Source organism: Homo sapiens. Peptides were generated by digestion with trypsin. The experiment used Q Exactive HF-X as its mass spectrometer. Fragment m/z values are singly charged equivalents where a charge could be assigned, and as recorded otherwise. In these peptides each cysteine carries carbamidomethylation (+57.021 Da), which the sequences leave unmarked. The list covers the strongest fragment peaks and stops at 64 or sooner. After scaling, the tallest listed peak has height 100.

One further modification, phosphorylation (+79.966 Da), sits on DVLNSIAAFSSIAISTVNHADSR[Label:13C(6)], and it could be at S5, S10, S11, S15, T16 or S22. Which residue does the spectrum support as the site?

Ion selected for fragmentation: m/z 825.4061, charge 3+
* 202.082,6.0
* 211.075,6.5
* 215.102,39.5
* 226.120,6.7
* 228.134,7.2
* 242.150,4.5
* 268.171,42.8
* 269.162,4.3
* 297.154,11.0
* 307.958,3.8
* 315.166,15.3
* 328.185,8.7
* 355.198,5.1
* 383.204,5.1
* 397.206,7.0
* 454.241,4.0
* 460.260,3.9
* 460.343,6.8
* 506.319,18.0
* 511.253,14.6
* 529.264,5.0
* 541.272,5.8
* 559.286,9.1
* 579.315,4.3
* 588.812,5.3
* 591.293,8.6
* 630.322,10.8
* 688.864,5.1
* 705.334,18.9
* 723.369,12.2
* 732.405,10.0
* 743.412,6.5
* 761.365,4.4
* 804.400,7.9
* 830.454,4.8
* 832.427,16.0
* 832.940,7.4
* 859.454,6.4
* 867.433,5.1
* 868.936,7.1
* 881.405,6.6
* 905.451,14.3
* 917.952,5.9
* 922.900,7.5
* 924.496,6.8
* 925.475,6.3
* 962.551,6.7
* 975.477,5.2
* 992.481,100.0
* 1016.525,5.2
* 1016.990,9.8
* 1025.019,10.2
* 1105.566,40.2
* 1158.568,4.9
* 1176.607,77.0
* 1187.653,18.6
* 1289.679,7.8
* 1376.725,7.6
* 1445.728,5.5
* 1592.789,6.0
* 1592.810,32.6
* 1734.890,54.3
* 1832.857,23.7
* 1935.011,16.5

DVLNSIAAFS[Phospho]SIAISTVNHADSR[Label:13C(6)], modified at S10. Compatible with y13^2 at 688.864 and y13 at 1376.725: S10. Not compatible: S11. The signal assigned to b5 at 529.264, y16^2 at 881.405 and y17 at 1832.857 is compatible with S10 and not with S5. Placement on S10 fits y9 at 992.481, y11 at 1176.607 and y13 at 1376.725; placement on S15 does not.

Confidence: secure, 98%
Ion assignments: y2 at 268.171; y3 at 383.204; y4 at 454.241; y5 at 591.293; y6 at 705.334; y7 at 804.400; y8 at 905.451; y9 at 992.481; y10 at 1105.566; y11 at 1176.607; y11^2 at 588.812; y12 at 1289.679; y13 at 1376.725; y13^2 at 688.864; y16^2 at 881.405; y17 at 1832.857; y19^2 at 1016.990; b2 at 215.102; b3 at 328.185; b5 at 529.264; y14-98 at 1445.728; y14-98^2 at 723.369; y15-98 at 1592.810; y16-98^2 at 832.427; y17-98 at 1734.890; y18-98^2 at 924.496; y19-98 at 1935.011; y20-98^2 at 1025.019; b5-18 at 511.253; int(NS) at 202.082; int(LN) at 228.134; int(LNS-18) at 297.154; int(LNS) at 315.166